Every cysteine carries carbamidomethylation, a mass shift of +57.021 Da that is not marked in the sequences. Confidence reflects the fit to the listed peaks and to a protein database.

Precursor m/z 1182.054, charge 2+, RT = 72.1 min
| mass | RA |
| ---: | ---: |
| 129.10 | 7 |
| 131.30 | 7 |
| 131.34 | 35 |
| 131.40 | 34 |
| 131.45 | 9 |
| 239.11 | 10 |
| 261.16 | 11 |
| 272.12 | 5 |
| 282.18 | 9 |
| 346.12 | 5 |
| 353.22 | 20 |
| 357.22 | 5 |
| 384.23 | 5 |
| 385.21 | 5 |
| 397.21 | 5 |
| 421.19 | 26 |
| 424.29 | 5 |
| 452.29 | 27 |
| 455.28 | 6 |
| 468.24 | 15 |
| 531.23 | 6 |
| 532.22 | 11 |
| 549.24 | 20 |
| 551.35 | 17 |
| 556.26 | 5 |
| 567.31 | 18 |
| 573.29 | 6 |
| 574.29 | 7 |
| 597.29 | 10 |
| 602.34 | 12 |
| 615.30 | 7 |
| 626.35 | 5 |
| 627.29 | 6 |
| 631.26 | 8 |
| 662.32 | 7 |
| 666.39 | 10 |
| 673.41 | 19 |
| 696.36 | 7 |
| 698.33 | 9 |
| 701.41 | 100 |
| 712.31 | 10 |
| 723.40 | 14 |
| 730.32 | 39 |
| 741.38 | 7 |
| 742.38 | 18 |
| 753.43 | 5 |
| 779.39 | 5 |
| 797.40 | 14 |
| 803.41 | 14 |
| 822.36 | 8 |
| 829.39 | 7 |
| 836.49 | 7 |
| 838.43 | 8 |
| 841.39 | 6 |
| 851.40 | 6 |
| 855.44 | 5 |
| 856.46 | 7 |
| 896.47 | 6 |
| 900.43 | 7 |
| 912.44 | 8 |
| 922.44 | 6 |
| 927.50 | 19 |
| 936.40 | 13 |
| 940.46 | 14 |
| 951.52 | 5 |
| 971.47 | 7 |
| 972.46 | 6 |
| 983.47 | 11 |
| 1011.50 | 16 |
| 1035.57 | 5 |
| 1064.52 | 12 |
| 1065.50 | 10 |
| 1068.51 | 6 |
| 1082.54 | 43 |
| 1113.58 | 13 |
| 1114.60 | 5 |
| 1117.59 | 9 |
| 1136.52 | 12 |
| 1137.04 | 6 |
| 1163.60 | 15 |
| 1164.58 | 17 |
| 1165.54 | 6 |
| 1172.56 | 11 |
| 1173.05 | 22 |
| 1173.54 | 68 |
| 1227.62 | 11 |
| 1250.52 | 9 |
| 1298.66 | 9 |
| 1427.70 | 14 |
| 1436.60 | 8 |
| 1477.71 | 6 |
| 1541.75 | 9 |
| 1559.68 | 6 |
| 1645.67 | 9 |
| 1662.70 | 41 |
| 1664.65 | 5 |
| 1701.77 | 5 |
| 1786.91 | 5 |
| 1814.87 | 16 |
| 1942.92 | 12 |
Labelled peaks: 129.10 [y1-H2O]; 261.16 [y2]; 384.23 [b4]; 421.19 [y3]; 531.23 [y4-H2O]; 532.22 [y4-NH3]; 549.24 [y4]; 602.34 [b6]; 662.32 [y5]; 673.41 [a7]; 701.41 [b7]; 822.36 [y6]; 851.40 [b15++]; 927.50 [b9]; 936.40 [y7]; 1113.58 [b10]; 1173.05 [parent-H2O++]; 1173.54 [parent-NH3++]; 1227.62 [b11]; 1250.52 [y10]; 1298.66 [b12]; 1427.70 [b13]; 1436.60 [y11]; 1541.75 [b14]; 1645.67 [y13-NH3]; 1662.70 [y13]; 1701.77 [b15]; 1814.87 [b16]; 1942.92 [b17]
Leading candidate: RGVAAFVPEWNAENCIQCNK
Confidence: very strong, 99%
Formula: C101H155N31O31S2
Calculated mass: 2362.0947 Da
Intensity explained: 41%
Order taken from the database: R1-A4, A5-F6, P8-E9, N19-K20

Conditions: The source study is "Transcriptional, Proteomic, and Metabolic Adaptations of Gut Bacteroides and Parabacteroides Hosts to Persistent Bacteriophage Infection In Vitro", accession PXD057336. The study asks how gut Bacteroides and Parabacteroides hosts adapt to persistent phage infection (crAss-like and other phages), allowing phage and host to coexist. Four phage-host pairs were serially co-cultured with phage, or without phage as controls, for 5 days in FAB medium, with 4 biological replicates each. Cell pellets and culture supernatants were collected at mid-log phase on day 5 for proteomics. Protein cleavage by trypsin. The instrument in this experiment was Orbitrap Exploris 480; ions were fragmented by HCD.